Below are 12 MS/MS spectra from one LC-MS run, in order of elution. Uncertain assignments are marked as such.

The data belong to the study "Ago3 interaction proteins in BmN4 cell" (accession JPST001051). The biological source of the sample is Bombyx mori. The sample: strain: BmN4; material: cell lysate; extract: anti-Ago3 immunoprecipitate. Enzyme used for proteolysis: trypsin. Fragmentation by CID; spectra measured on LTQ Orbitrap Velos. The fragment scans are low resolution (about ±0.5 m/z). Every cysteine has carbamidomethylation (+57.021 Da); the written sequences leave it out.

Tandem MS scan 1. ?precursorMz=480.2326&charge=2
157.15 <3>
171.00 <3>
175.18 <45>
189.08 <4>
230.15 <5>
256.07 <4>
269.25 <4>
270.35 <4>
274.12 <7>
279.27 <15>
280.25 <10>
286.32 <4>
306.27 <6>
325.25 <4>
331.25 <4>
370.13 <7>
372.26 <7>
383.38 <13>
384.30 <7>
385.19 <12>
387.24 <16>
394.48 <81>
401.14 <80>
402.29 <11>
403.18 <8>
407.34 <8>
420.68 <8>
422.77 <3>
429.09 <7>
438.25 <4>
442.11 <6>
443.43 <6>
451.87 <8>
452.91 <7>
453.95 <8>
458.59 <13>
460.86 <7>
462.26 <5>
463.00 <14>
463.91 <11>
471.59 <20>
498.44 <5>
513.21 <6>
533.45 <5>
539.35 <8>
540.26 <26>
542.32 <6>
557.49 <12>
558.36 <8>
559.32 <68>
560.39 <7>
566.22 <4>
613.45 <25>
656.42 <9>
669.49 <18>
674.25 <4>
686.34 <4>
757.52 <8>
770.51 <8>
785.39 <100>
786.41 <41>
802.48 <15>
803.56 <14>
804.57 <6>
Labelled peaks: b7 (785.39), y6²⁺ (394.48), y3 (401.14), b5 (559.32), y1 (175.18), b7 iso1 (786.41), y4-NH3 (540.26), precursor-H2O²⁺ (471.59), y5-NH3 (669.49), y4²⁺ (279.27), y4 (557.49), b4-H2O (385.19), y3 iso1 (402.29), b6 (656.42), y6-NH3 (770.51), y4-H2O (539.35), b3 (274.12), b5 iso1 (560.39), b5-NH3 (542.32), y5 (686.34), b3-H2O (256.07), y1-H2O (157.15)
Plausible peptides:
* GDTERPER: 0.98
Modifications: none | Monoisotopic mass: 958.4468 Da | Bonds covered: 6 of 7

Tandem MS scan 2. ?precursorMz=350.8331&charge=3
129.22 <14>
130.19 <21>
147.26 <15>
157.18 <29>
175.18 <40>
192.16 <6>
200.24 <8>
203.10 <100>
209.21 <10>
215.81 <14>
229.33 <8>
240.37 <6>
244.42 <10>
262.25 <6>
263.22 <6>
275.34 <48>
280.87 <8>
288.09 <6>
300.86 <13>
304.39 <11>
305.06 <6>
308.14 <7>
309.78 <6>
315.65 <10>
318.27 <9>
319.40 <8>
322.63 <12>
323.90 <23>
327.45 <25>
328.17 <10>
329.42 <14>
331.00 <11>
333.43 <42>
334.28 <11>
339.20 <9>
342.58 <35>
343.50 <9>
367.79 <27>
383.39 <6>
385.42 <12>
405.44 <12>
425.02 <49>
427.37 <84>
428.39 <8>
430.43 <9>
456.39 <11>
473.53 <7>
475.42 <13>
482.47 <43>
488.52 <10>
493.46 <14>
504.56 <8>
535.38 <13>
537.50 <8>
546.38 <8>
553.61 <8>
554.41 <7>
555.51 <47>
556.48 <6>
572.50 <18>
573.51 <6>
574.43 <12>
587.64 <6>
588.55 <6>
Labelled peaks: b2 or b4²⁺ (203.10), y7²⁺ (425.02), y8²⁺ (482.47), y1 (175.18), y5²⁺ (323.90), b3 (318.27), y3 (430.43)
Plausible peptides:
* SDDSSEVRR: 0.75

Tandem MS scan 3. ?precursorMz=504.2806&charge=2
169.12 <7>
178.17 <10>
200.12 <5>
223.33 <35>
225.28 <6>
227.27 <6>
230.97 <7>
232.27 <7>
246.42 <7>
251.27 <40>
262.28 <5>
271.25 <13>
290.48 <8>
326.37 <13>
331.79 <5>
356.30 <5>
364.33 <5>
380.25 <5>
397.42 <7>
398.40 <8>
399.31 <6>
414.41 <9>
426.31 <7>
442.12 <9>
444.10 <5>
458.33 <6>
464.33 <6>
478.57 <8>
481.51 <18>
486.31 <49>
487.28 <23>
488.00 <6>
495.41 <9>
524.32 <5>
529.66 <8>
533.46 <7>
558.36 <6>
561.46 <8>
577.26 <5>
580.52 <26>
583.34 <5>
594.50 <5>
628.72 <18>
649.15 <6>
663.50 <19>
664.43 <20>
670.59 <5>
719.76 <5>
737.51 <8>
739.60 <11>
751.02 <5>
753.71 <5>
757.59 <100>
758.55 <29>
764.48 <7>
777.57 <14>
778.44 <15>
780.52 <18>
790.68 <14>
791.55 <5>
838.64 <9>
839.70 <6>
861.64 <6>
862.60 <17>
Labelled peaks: y7 (757.59), b2 (251.27), a2 (223.33), y7 iso1 (758.55), b5 (580.52), a4 or y5-H2O (481.51), y6 (628.72), b7 (790.68), y7-H2O (739.60), precursor-H2O²⁺ (495.41), b8 (861.64), b7 iso1 (791.55)
Plausible peptides:
* HIEEAPLAK: 0.35

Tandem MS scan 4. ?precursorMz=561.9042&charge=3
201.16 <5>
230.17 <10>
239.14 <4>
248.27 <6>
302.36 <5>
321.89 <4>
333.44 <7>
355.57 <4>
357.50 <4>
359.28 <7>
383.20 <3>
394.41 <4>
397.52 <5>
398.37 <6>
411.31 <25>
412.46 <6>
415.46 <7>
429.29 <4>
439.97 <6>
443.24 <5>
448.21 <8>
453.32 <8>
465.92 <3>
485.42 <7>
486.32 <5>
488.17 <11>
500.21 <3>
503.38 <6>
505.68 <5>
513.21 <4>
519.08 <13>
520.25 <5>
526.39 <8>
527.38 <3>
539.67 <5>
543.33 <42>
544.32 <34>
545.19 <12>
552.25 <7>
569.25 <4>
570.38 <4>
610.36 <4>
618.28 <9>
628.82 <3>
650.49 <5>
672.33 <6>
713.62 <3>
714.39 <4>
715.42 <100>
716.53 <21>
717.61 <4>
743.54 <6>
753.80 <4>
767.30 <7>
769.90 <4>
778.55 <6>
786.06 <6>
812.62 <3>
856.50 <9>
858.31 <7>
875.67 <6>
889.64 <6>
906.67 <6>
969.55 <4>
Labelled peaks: y6 (715.42), y6 iso1 (716.53), y4 (519.08), y5 (618.28), b4 (526.39), y3 (359.28), y13²⁺ (786.06), a2 (201.16), y4 iso1 (520.25), b8 (969.55), b4 iso1 (527.38)
Plausible peptides:
* LDCHEGPCPVCPDK: 0.95
Modifications: only the fixed ones | Monoisotopic mass: 1682.6851 Da | Bonds covered: 6 of 13

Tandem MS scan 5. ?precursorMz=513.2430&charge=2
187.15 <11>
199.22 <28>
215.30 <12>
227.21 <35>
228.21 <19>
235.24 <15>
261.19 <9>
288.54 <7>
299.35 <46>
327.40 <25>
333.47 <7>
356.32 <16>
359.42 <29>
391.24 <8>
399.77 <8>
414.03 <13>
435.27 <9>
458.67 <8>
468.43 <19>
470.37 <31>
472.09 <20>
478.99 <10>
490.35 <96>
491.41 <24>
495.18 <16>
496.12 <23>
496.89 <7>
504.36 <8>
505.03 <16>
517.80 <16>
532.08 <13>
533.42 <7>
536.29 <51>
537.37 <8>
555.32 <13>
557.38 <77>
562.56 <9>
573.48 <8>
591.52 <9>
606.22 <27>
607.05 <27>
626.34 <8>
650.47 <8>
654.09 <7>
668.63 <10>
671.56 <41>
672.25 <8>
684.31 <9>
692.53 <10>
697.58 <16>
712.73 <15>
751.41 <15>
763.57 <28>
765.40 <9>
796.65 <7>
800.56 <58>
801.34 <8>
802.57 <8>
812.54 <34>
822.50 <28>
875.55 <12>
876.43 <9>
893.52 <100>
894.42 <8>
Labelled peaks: none made
Plausible peptides: not identified

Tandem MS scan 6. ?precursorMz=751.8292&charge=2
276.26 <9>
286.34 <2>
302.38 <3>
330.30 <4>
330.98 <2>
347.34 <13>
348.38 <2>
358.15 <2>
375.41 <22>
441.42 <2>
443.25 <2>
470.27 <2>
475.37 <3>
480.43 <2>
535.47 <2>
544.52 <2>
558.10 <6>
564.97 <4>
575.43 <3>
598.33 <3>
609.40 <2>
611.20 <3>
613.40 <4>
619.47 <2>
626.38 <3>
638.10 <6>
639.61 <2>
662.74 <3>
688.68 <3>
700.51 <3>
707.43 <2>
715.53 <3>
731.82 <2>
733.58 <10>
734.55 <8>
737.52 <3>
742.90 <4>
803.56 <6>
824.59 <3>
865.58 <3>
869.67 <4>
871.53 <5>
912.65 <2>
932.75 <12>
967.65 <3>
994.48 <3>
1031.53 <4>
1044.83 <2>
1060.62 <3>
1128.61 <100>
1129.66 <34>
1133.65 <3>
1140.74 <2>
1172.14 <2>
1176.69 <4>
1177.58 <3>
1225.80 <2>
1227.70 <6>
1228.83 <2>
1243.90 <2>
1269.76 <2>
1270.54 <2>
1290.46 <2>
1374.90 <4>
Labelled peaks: y9 (1128.61), y9 iso1 (1129.66), b4 (375.41), a4 (347.34), b3 (276.26), y10 (1227.70), y7 (871.53), y8 (1031.53), y9²⁺ (564.97), y5 (613.40), b10 (1140.74), y10 iso1 (1228.83)
Plausible peptides:
* GFAVPCEESYESK: 0.90
Modifications: only the fixed ones | Monoisotopic mass: 1501.6395 Da | Bonds covered: 6 of 12 | Protein's organism: Bombyx mori

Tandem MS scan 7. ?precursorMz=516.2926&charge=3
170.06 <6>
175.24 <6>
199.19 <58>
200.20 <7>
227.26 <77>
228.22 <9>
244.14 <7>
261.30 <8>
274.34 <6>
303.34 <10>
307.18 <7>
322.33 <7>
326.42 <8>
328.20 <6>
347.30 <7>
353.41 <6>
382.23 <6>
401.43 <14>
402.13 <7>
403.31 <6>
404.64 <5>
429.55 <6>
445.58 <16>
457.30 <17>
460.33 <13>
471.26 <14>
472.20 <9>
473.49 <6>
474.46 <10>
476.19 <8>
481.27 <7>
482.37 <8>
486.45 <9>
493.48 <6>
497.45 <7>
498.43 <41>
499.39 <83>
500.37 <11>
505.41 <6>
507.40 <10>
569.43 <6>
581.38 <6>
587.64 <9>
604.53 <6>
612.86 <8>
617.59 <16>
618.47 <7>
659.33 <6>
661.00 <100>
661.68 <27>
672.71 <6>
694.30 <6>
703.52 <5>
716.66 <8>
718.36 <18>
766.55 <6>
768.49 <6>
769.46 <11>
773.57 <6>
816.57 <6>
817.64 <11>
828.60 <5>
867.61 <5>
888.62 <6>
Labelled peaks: y12²⁺ (661.00), b2 (227.26), a2 (199.19), y4 (445.58), y6 (617.59), y7 (716.66), y6 iso1 (618.47), y8 (773.57), y9 (888.62), y11²⁺ (604.53)
Plausible peptides:
* IIIYRDGVGDGQLK: 0.55

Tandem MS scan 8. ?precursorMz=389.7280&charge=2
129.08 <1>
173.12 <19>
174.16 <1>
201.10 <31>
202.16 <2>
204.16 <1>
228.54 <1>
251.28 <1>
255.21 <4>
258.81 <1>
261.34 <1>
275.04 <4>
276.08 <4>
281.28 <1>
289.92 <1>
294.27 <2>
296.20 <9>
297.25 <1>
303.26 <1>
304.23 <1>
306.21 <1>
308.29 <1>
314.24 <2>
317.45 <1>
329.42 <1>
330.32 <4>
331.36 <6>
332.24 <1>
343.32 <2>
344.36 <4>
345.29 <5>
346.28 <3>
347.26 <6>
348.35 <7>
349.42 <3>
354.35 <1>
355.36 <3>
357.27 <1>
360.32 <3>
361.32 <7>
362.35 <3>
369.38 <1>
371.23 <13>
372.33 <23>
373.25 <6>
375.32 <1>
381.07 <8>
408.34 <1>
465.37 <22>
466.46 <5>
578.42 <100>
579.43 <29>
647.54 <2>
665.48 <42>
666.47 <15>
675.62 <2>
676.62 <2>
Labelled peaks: y5 (578.42), y6 (665.48), b2 (201.10), y5 iso1 (579.43), y4 (465.37), a2 (173.12), y6 iso1 (666.47), b4 (371.23), b3-H2O (296.20), precursor-H2O²⁺ (381.07), y4 iso1 (466.46), y2 (294.27)
Plausible peptides:
* ISLGNFK: 0.85
Modifications: none | Monoisotopic mass: 777.4385 Da | Bonds covered: 5 of 6

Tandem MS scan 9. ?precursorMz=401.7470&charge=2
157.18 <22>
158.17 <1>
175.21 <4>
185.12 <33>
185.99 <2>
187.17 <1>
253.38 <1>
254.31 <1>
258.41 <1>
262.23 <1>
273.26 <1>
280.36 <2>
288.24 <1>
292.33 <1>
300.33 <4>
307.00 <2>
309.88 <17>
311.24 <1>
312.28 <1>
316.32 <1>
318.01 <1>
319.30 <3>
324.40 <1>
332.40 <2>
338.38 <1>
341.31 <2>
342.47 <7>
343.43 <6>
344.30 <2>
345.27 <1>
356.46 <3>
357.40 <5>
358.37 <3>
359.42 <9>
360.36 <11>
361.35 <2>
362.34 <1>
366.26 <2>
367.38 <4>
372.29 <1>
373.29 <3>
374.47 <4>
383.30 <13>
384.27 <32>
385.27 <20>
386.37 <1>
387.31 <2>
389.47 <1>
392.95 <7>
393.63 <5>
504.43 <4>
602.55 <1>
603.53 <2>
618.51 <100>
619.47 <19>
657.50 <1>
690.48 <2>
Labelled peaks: none made
Plausible peptides: no reliable match

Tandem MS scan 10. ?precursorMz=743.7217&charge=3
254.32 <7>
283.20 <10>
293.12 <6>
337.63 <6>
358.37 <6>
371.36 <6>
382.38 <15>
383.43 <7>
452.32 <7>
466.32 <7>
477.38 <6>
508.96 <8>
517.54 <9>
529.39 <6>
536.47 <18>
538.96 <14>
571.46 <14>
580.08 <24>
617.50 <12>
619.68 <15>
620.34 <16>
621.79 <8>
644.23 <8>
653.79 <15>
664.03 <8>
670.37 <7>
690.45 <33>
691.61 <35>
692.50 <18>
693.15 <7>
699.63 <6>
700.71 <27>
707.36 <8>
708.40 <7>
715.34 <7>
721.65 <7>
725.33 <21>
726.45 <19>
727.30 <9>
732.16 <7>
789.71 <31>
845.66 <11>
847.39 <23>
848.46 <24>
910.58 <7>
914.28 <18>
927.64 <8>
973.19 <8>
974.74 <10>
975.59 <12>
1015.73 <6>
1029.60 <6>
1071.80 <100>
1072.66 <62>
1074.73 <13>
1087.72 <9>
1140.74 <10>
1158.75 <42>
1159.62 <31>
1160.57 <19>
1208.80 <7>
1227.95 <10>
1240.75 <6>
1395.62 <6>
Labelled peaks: y10 or y20²⁺ (1071.80), b11 (1158.75), y13²⁺ (691.61), y6 (690.45), b11 iso1 (1159.62), y7 (789.71), b11²⁺ (580.08), b8 (847.39), y10²⁺ (536.47), y5 or b12-H2O²⁺ (619.68), b11-H2O (1140.74), y9 (974.74), b9-NH3 (927.64)
Plausible peptides:
* SEKENSGDPTIPGQVALPVYK: 0.90
Modifications: none | Monoisotopic mass: 2228.1325 Da | Bonds covered: 5 of 20 | Protein's organism: Bombyx mori

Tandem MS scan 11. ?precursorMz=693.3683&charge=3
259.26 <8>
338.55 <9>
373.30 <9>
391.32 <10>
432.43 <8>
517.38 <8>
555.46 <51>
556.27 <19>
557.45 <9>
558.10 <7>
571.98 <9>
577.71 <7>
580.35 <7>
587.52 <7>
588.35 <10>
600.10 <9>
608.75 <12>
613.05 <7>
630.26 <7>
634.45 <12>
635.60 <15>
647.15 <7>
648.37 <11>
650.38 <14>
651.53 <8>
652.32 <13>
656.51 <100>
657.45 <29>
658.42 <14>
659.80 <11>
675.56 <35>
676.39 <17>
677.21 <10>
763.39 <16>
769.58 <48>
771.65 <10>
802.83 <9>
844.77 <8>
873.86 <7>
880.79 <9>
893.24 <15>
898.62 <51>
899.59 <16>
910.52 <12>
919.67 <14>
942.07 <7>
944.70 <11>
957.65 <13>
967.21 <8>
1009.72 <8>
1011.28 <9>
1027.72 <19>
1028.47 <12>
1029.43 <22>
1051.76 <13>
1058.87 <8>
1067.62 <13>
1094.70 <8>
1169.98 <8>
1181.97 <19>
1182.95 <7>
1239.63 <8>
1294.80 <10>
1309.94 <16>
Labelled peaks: y5 (656.51), y7 (898.62), y4 (555.46), y6 (769.58), y5 iso1 (657.45), y4 iso1 (556.27), y8 (1027.72), y7 iso1 (899.59), b12 (1309.94), y10²⁺ (635.60), b16²⁺ (893.24), b17-H2O²⁺ (957.65), b10 (1051.76), y8-H2O (1009.72)
Plausible peptides:
* KLPGVSNIELEELTCTFK: 0.90
Modifications: only the fixed ones | Monoisotopic mass: 2077.0765 Da | Bonds covered: 7 of 17

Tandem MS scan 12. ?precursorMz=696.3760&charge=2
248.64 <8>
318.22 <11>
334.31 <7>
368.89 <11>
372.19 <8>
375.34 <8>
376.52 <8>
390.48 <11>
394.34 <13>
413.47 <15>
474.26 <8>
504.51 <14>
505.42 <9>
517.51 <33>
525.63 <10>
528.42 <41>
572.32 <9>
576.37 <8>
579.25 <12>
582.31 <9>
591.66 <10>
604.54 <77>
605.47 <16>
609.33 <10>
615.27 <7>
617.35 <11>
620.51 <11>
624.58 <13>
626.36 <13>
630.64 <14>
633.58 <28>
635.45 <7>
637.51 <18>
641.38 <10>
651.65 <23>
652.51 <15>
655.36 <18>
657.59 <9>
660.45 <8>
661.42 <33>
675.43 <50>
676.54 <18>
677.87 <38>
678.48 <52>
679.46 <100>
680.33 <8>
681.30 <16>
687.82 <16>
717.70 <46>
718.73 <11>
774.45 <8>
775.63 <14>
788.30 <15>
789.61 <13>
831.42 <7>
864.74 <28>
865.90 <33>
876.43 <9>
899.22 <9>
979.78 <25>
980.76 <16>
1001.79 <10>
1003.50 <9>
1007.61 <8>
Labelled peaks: y5 (604.54), b6 (675.43), y6 (717.70), b5 (528.42), y4 (517.51), y7 (864.74), y8 (979.78), b6 iso1 (676.54), y8 iso1 (980.76), precursor-H2O²⁺ (687.82), y5 iso1 (605.47), b4 (413.47), y6 iso1 (718.73), y10²⁺ (591.66)
Plausible peptides:
* (pyro)-QVAMDFLSTLKR: 0.40